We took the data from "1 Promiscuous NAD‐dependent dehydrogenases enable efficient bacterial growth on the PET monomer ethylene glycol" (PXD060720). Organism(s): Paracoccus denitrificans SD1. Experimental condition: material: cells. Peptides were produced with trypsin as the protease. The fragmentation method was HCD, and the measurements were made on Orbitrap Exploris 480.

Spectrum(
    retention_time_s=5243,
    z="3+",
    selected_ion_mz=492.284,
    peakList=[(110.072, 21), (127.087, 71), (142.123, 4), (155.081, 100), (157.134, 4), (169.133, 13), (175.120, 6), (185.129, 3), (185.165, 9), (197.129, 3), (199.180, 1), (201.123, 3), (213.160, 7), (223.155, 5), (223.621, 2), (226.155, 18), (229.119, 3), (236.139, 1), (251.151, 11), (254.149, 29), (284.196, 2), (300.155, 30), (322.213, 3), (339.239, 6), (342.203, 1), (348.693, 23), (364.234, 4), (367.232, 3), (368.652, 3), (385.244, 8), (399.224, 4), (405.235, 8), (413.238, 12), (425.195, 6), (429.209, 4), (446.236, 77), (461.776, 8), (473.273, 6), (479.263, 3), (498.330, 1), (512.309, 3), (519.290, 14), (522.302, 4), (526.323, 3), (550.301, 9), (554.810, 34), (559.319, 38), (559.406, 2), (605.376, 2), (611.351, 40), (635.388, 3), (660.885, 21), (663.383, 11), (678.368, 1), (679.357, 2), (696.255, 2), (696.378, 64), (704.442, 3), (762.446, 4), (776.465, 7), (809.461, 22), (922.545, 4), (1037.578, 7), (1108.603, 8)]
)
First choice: GPVLADLLHLPSSR (99%)
Formula: C66H111N19O19
Calculated monoisotopic mass: 1473.8304 Da
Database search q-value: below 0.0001
Assigned peaks: b2+ (155.081), y4+ (446.236), a2+ (127.087), y6+ (696.378), y11++ (611.351), y5+ (559.319), y10++ (554.810), int(LAD) (300.155), b3+ (254.149), y6++ (348.693), y7+ (809.461), immonium H (110.072), y12++ (660.885), a3+ (226.155), y9++ (519.290), int(PV-CO) (169.133), int(LADL) (413.238), int(LH) (251.151), int(VL-CO) (185.165), y8++ (461.776), y7++ (405.235), y10+ (1108.603), int(VL) (213.160), y9+ (1037.578), a4+ (339.239), y1+ (175.120), y13+++ (473.273), int(LH-CO) (223.155), int(LA-CO) (157.134), int(LLH) (364.234), y8+ (922.545), int(VLAD) (399.224), y4-NH3+ (429.209), int(PV) (197.129), int(LA) (185.129), int(DLLH) (479.263), int(DL-CO) (201.123), b4+ (367.232), int(DL) (229.119), int(VLA) (284.196), y6-NH3+ (679.357), y4++ (223.621), y6-H2O+ (678.368), int(DLL) (342.203), b3-H2O+ (236.139)